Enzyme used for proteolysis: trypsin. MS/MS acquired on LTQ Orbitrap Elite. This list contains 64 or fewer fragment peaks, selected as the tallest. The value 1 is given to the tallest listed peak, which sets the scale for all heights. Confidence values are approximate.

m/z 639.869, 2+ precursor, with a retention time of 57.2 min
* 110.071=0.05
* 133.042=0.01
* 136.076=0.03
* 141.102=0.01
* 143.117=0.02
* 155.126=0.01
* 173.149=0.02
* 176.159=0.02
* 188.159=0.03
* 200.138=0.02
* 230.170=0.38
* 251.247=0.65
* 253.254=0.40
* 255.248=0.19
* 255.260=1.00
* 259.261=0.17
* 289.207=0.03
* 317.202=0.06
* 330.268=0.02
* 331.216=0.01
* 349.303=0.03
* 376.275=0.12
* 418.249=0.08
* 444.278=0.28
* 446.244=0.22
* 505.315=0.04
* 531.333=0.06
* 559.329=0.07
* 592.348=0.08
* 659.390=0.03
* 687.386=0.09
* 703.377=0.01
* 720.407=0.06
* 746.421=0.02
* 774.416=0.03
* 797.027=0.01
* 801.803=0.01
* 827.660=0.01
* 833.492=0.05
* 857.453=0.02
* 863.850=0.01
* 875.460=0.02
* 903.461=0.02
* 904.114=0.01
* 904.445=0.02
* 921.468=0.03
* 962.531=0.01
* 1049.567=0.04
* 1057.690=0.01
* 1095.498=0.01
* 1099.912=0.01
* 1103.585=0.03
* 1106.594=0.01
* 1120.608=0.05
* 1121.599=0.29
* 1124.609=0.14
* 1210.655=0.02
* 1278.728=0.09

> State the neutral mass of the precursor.
M = (m/z − 1.00728) × 2 = 1277.723 Da.

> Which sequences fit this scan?
[TMT6plex]-SELQSEK[TMT6plex]
Match probability: 99%
Runners-up: none

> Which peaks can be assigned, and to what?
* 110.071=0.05 [n/a]
* 133.042=0.01 [n/a]
* 136.076=0.03 [n/a]
* 141.102=0.01 [n/a]
* 143.117=0.02 [n/a]
* 155.126=0.01 [n/a]
* 173.149=0.02 [n/a]
* 176.159=0.02 [n/a]
* 188.159=0.03 [n/a]
* 200.138=0.02 [n/a]
* 230.170=0.38 [tag ion]
* 251.247=0.65 [n/a]
* 253.254=0.40 [n/a]
* 255.248=0.19 [n/a]
* 255.260=1.00 [n/a]
* 259.261=0.17 [n/a]
* 289.207=0.03 [a1]
* 317.202=0.06 [b1]
* 330.268=0.02 [n/a]
* 331.216=0.01 [n/a]
* 349.303=0.03 [n/a]
* 376.275=0.12 [y1]
* 418.249=0.08 [a2]
* 444.278=0.28 [n/a]
* 446.244=0.22 [b2]
* 505.315=0.04 [y2]
* 531.333=0.06 [a3]
* 559.329=0.07 [b3]
* 592.348=0.08 [y3]
* 659.390=0.03 [a4]
* 687.386=0.09 [b4]
* 703.377=0.01 [y4-NH3]
* 720.407=0.06 [y4]
* 746.421=0.02 [a5]
* 774.416=0.03 [b5]
* 797.027=0.01 [n/a]
* 801.803=0.01 [n/a]
* 827.660=0.01 [n/a]
* 833.492=0.05 [y5]
* 857.453=0.02 [n/a]
* 863.850=0.01 [n/a]
* 875.460=0.02 [a6]
* 903.461=0.02 [b6]
* 904.114=0.01 [n/a]
* 904.445=0.02 [n/a]
* 921.468=0.03 [n/a]
* 962.531=0.01 [y6]
* 1049.567=0.04 [n/a]
* 1057.690=0.01 [n/a]
* 1095.498=0.01 [n/a]
* 1099.912=0.01 [n/a]
* 1103.585=0.03 [n/a]
* 1106.594=0.01 [n/a]
* 1120.608=0.05 [n/a]
* 1121.599=0.29 [n/a]
* 1124.609=0.14 [n/a]
* 1210.655=0.02 [n/a]
* 1278.728=0.09 [precursor]

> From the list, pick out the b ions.
b1, b2, b3, b4, b5 and b6.

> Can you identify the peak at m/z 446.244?
Identity of m/z 446.244: b2 - the first 2 residues (SE), charge 1+.